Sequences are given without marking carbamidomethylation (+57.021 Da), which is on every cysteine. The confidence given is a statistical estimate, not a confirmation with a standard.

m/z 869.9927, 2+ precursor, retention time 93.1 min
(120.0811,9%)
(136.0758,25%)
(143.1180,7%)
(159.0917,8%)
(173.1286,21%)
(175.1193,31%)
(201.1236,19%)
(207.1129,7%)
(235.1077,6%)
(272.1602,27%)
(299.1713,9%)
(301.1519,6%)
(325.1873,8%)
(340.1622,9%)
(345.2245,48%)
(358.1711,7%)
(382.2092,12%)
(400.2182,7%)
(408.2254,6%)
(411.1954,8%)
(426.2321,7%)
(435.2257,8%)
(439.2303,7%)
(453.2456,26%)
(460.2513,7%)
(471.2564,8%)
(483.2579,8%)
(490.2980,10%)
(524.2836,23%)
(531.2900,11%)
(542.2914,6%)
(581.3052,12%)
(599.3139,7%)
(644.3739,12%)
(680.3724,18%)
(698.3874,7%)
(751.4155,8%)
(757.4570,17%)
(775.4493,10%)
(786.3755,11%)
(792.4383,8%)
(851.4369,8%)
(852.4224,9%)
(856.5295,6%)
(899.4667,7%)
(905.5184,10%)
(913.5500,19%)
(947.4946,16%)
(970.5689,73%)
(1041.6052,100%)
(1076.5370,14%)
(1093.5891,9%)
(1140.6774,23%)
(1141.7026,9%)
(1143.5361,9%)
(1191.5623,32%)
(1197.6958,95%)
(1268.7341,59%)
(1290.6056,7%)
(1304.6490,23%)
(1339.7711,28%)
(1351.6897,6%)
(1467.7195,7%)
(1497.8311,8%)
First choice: GALGTAAGVAGGVLLADGIR, 0.99
Modified residues: none
Mass error: -1.7 ppm
Bonds covered: 16 of 19
Order not fixed by the main ion series: G1-L3, G18-I19
Ions assigned: 175.1193 [y1], 345.2245 [y3], 460.2513 [y4], 531.2900 [y5], 644.3739 [y6], 757.4570 [y7], 856.5295 [y8], 913.5500 [y9], 970.5689 [y10], 1041.6052 [y11], 1140.6774 [y12], 1197.6958 [y13], 1268.7341 [y14], 1339.7711 [y15], 1497.8311 [y17], 299.1713 [b4], 400.2182 [b5], 471.2564 [b6], 542.2914 [b7], 599.3139 [b8], 698.3874 [b9], 382.2092 [b5-H2O], 453.2456 [b6-H2O], 524.2836 [b7-H2O], 581.3052 [b8-H2O], 680.3724 [b9-H2O], 751.4155 [b10-H2O], 272.1602 [LGT internal], 301.1519 [GTAA internal]

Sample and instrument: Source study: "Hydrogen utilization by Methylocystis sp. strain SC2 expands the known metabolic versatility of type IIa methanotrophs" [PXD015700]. In terms of species, the sample is from Methylocystis hydrogenophila. Experimental condition: strain: SC2; material: cells. The protease here was trypsin. MS used: Q Exactive.